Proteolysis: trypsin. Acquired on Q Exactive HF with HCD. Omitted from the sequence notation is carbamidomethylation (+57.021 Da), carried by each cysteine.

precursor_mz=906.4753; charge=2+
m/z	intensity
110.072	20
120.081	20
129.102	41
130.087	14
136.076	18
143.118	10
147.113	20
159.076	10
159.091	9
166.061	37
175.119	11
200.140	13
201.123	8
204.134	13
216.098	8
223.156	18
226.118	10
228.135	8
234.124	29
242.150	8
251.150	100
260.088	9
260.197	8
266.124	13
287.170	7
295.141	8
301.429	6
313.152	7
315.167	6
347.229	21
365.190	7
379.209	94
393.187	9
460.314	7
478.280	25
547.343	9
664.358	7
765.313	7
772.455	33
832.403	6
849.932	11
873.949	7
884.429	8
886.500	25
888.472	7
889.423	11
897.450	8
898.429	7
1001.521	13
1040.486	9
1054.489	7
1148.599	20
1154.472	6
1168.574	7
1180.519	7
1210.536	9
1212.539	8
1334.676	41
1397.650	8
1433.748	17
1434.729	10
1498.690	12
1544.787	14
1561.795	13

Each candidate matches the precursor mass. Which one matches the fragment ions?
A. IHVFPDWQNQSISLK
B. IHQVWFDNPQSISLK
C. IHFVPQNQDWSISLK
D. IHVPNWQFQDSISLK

B (IHQVWFDNPQSISLK).

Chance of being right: 0.99
Ions assigned: 110.072: imm. H, 120.081: imm. F, 129.102: y1-18, 130.087: y1-17, 147.113: y1, 159.091: imm. W, 200.140: QV-28 internal, 201.123: SI internal, 216.098: QS internal, 223.156: a2, 226.118: PQ internal, 228.135: QV internal, 251.150: b2, 260.197: y2, 266.124: HQ internal, 295.141: PQS-18 internal, 313.152: PQS internal, 347.229: y3, 365.190: HQV internal, 379.209: b3, 460.314: y4, 478.280: b4, 547.343: y5, 664.358: b5, 772.455: y7, 849.932: y14^2+, 886.500: y8, 1001.521: y9, 1040.486: b8, 1148.599: y10, 1334.676: y11, 1433.748: y12, 1544.787: y13-17, 1561.795: y13